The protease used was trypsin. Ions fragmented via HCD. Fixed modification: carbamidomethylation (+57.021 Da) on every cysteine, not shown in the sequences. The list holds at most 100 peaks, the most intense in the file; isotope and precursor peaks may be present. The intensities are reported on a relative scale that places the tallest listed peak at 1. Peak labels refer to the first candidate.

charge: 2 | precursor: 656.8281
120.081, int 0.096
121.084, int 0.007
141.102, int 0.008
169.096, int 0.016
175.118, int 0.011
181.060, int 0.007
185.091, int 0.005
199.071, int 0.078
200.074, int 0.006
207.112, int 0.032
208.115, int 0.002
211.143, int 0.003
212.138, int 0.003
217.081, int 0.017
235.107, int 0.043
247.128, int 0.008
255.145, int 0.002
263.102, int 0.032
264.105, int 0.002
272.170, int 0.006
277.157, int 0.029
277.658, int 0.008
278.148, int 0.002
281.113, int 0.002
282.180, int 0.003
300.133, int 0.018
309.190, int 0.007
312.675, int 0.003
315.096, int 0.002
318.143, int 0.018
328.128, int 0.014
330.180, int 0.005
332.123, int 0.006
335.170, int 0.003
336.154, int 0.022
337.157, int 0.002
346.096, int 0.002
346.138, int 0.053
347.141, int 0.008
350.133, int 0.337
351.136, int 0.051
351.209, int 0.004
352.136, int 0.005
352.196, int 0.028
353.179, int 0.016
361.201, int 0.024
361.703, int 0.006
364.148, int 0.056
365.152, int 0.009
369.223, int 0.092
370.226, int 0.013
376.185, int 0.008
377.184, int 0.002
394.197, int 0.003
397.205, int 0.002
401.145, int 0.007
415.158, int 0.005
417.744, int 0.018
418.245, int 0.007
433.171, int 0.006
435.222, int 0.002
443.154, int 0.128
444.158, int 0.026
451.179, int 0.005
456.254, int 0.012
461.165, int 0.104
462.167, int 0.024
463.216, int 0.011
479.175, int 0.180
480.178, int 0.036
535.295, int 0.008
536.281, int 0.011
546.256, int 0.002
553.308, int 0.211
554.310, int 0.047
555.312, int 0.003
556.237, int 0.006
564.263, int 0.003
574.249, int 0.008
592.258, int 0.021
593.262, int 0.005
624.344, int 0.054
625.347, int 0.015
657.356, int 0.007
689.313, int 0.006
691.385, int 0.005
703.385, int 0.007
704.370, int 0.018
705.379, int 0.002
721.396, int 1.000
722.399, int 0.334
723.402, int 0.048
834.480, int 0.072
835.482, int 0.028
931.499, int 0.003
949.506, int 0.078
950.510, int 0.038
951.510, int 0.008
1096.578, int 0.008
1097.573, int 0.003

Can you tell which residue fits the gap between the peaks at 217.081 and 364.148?
With a residue mass of 147.068, phenylalanine (F) matches the gap of 147.067.

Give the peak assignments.
- y1+, 175.118
- y2+, 272.170
- y3+, 369.223
- y4+, 456.254
- y5+, 553.308
- y6+, 624.344
- y6++, 312.675
- y7+, 721.396
- y7++, 361.201
- y8+, 834.480
- y8++, 417.744
- y9+, 949.506
- y10+, 1096.578
- b2+, 217.081
- b3+, 364.148
- b4+, 479.175
- b5+, 592.258
- b6+, 689.313
- y2-NH3+, 255.145
- y3-H2O+, 351.209
- y3-NH3+, 352.196
- y5-H2O+, 535.295
- y5-NH3+, 536.281
- y7-H2O+, 703.385
- y7-NH3+, 704.370
- y9-H2O+, 931.499
- b2-H2O+, 199.071
- b3-H2O+, 346.138
- b4-H2O+, 461.165
- b5-H2O+, 574.249
- a3+, 336.154
- a4+, 451.179
- a5+, 564.263
- internal PA-CO, 141.102
- internal PA, 169.096
- internal PS, 185.091
- internal SF-CO, 207.112
- internal LP, 211.143
- internal SF, 235.107
- internal FD, 263.102
- internal LPA, 282.180
- internal SFD-H2O, 332.123
- internal SFD, 350.133
- internal PAPS, 353.179
- internal FDL, 376.185
- internal DLPA, 397.205
- internal SFDL, 463.216
- Imm-F, 120.081
- Imm-F isotope, 121.084
- b2-H2O+ isotope, 200.074
- internal SF-CO isotope, 208.115
- internal FD isotope, 264.105
- a3+ isotope, 337.157
- b3-H2O+ isotope, 347.141
- internal SFD isotope, 351.136
- internal SFD 2nd isotope, 352.136
- y7++ isotope, 361.703
- b3+ isotope, 365.152
- y3+ isotope, 370.226
- y8++ isotope, 418.245
- b4-H2O+ isotope, 462.167
- b4+ isotope, 480.178
- y5+ isotope, 554.310
- y5+ 2nd isotope, 555.312
- b5+ isotope, 593.262
- y6+ isotope, 625.347
- y7-NH3+ isotope, 705.379
- y7+ isotope, 722.399
- y7+ 2nd isotope, 723.402
- y8+ isotope, 835.482
- y9+ isotope, 950.510
- y9+ 2nd isotope, 951.510
- y10+ isotope, 1097.573

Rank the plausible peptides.
[Acetyl]-SSFDLPAPSPPR
Probability: 0.99

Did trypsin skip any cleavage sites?
Missed cleavages: none.

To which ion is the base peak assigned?
Ion y7+ is the peak at m/z 721.396: the last 7 residues (PAPSPPR), charge 1+.

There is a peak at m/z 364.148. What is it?
The peak at m/z 364.148 is the ion b3+, which here means the first 3 residues (SSF), charge 1+.

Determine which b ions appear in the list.
b2, b3, b4, b5 and b6.